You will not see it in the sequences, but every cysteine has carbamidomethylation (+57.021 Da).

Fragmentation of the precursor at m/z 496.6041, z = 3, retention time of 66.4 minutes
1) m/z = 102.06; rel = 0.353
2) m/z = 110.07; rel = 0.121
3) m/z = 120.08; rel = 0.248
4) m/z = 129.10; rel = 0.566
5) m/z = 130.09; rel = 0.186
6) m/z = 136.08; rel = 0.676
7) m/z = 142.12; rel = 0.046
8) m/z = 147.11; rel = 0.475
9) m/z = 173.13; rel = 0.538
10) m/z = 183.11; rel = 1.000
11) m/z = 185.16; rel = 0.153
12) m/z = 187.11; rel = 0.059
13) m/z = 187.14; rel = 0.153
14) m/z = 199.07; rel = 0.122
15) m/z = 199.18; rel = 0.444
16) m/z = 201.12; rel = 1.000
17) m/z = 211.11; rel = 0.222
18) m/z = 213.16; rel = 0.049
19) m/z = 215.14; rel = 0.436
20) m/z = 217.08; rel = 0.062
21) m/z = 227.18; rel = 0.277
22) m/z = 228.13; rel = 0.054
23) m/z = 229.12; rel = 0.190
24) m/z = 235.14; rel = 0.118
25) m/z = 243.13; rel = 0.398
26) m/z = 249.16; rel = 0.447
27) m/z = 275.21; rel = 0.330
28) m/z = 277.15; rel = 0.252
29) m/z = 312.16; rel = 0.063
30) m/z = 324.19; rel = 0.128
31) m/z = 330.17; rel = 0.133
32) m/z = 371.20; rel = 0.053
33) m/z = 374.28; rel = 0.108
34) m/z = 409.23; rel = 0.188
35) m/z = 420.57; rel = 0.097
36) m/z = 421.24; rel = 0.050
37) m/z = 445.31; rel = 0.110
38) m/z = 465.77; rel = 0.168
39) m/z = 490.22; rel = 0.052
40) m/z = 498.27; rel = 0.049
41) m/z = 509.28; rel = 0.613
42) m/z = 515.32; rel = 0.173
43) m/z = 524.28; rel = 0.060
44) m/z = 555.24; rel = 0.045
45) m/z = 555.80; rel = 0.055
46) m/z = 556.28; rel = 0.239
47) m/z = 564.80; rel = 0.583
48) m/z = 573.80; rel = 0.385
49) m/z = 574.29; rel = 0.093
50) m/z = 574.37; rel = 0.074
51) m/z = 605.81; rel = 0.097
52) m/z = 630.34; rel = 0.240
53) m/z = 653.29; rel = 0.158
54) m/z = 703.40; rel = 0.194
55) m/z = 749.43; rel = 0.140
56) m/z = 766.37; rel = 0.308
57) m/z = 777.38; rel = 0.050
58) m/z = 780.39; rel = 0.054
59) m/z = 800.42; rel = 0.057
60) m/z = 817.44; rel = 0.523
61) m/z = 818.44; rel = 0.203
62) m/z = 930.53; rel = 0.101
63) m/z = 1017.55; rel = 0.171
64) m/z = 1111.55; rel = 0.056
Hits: {"EVLESLNEEAVKK": "confident"}
Theoretical neutral mass: 1486.7879 Da
Matched intensity: 57%
Backbone bonds with an ion: 10 of 12
Neutral mass: 1486.790 Da
Residues the ladder does not order: E1-V2
Peak labels:
147.11 y1+
275.21 y2+
374.28 y3+
445.31 y4+
703.40 y6+
817.44 y7+
409.23 y7++
930.53 y8+
465.77 y8++
1017.55 y9+
509.28 y9++
573.80 y10++
630.34 y11++
420.57 y11+++
229.12 b2+
129.10 y1-H2O+
130.09 y1-NH3+
800.42 y7-NH3+
564.80 y10-H2O++
211.11 b2-H2O+
324.19 b3-H2O+
102.06 a1+
201.12 a2+
185.16 internal-VL-CO
199.07 internal-ES-H2O
213.16 internal-VL
215.14 internal-LE-CO
217.08 internal-ES
228.13 internal-LN
243.13 internal-LE
312.16 internal-LES-H2O
330.17 internal-LES

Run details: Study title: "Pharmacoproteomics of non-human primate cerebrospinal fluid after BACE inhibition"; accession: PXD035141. Organism of origin: Macaca mulatta. Experimental condition: material: cerebrospinal fluid. Protease used: trypsin. Instrument: Q Exactive; fragmentation: HCD.